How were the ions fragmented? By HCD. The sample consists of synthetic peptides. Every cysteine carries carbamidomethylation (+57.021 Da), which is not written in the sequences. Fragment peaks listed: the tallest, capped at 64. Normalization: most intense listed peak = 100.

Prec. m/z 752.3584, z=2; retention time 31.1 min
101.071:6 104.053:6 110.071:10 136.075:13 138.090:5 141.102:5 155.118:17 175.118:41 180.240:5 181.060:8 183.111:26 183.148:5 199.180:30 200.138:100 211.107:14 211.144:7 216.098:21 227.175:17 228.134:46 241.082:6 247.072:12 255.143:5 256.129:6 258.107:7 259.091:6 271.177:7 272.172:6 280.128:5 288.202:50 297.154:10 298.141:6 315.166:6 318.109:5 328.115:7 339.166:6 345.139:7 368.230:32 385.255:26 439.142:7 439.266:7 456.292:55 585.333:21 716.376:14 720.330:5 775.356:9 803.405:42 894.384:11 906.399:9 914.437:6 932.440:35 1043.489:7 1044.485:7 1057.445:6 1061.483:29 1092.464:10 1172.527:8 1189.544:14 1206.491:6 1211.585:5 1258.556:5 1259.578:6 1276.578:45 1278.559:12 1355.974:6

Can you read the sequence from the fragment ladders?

For precursor m/z 752.3584 and charge 2+: neutral mass 1502.702 Da.

In the y series, reading runs from the C-terminus and begins at water plus a proton (19.018):
y1 175.118: +156.100 = R
y2 288.202: +113.084 = L/I
y3 385.255: +97.053 = P
y4 456.292: +71.037 = A
y5 585.333: +129.041 = E
y6 716.376: +131.043 = M
y7 803.405: +87.029 = S
y8 932.440: +129.035 = E
y9 1061.483: +129.043 = E
y10 1189.544: +128.061 = Q
y11 1276.578: +87.034 = S
Gap between the last y ion and the whole peptide (MH+): 227.13 = a mass that would fit A + R, or L/I + N, or Q + V

b-ion series, N-terminus onward, starting at 1.007 (a proton):
b2 228.134: +227.127 = a mass that would fit A + R, or L/I + N, or Q + V
b3 315.166: +87.032 = S

Combined: [227.127 Da]SQEESMEAPLR. These steps give only the mass of each gap. Each L may be isoleucine.

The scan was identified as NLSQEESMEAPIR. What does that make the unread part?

Gap 227.127 -> NL (227.127)
The whole peptide comes to 1502.704 Da, against 1502.702 measured.

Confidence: very strong, 99%
Peak assignments: 175.118 y1 | 288.202 y2 | 385.255 y3 | 456.292 y4 | 585.333 y5 | 716.376 y6 | 803.405 y7 | 932.440 y8 | 1061.483 y9 | 1189.544 y10 | 1276.578 y11 | 228.134 b2 | 315.166 b3 | 271.177 y2-NH3 | 368.230 y3-NH3 | 439.266 y4-NH3 | 914.437 y8-H2O | 1172.527 y10-NH3 | 211.107 b2-NH3 | 297.154 b3-H2O | 298.141 b3-NH3 | 200.138 a2 | 183.148 internal PI-CO | 211.144 internal PI | 216.098 internal SQ | 241.082 internal EE-H2O | 258.107 internal QE | 259.091 internal EE | 345.139 internal SQE | 101.071 imm. Q | 104.053 imm. M